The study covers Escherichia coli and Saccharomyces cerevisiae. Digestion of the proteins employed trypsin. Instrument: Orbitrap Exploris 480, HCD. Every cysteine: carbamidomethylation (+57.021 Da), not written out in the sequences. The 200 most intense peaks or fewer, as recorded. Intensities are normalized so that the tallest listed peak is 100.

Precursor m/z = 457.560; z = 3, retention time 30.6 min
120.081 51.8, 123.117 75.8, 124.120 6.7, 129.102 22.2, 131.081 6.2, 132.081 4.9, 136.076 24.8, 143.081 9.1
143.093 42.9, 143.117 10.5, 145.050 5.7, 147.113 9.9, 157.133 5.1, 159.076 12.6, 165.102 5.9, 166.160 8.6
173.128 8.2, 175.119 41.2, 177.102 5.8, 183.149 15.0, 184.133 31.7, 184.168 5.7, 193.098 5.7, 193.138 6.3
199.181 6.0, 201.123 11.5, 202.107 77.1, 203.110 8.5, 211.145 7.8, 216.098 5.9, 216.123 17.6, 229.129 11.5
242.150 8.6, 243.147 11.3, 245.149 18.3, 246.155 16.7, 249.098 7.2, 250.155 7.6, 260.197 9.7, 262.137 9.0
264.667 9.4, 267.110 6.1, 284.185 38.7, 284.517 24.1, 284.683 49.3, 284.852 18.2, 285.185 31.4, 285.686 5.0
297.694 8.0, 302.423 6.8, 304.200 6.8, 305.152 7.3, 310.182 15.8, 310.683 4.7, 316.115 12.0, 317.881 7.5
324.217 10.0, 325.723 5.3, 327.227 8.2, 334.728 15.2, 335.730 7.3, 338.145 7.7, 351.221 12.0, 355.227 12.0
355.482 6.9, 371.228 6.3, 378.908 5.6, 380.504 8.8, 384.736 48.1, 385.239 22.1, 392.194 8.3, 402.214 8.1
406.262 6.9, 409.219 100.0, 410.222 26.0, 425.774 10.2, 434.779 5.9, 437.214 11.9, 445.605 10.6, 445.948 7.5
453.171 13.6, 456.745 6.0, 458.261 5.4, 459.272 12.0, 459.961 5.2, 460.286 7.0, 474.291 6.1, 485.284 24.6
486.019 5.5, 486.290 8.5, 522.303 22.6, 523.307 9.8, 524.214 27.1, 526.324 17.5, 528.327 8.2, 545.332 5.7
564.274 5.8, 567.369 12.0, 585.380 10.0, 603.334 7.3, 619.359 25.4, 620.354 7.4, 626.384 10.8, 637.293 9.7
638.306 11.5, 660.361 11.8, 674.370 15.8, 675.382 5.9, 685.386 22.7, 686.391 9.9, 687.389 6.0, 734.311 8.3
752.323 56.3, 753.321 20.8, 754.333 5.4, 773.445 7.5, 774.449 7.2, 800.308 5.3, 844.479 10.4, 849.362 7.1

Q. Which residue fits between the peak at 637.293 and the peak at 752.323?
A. With a residue mass of 115.027, aspartate (D) matches the gap of 115.030.

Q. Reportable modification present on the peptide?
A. Modifications to report: none.

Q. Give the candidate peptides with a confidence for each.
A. {"DAEHALDPIYAR": "99%"}

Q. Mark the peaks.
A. 175.119 -> y1 | 409.219 -> y3 | 522.303 -> y4 | 619.359 -> y5 | 310.182 -> y5^2+ | 316.115 -> b3 | 453.171 -> b4 | 524.214 -> b5 | 637.293 -> b6 | 752.323 -> b7 | 849.362 -> b8 | 229.129 -> y2-NH3 | 392.194 -> y3-NH3 | 734.311 -> b7-H2O | 159.076 -> a2 | 338.145 -> internal AEH | 437.214 -> internal HALD | 136.076 -> Imm-Y | 310.683 -> y5^2+ 13C | 410.222 -> y3 13C | 523.307 -> y4 13C | 753.321 -> b7 13C